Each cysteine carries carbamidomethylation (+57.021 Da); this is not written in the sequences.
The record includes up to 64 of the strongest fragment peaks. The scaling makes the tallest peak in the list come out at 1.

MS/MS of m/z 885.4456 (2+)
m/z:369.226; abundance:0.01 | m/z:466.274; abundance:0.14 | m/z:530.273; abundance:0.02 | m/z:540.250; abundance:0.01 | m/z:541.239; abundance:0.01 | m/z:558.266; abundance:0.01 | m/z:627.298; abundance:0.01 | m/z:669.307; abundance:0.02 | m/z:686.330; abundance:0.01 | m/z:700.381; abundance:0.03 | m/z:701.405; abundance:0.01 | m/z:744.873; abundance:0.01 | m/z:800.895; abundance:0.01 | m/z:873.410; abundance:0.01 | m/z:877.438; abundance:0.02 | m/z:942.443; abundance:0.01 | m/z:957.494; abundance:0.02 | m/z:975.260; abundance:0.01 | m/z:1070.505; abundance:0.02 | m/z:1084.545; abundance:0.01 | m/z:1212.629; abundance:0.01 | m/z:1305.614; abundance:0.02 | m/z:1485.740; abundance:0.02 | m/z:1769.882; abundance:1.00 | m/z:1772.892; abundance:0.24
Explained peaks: 369.226 y3, 466.274 y4, 530.273 a5, 540.250 b5-H2O, 541.239 b5-NH3, 558.266 b5, 669.307 b6-NH3, 686.330 b6, 700.381 y6, 942.443 b8, 1070.505 b9, 1084.545 y9, 1212.629 y10, 1485.740 y12, 1769.882 p
Suggested sequence: GLNSWQQQQPHPPPR
Probability: 99%
Molecular formula: C78H116N26O22
Theoretical neutral mass: 1768.8757 Da
Error: +0.5 ppm
Intensity explained: 78%
Cleavages seen: 7 of 14

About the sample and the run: Organism: Mus musculus. Cleaved with trypsin. Tandem mass spectra were obtained on timsTOF Pro. Fragment m/z values are singly charged equivalents where a charge could be assigned, and as recorded otherwise.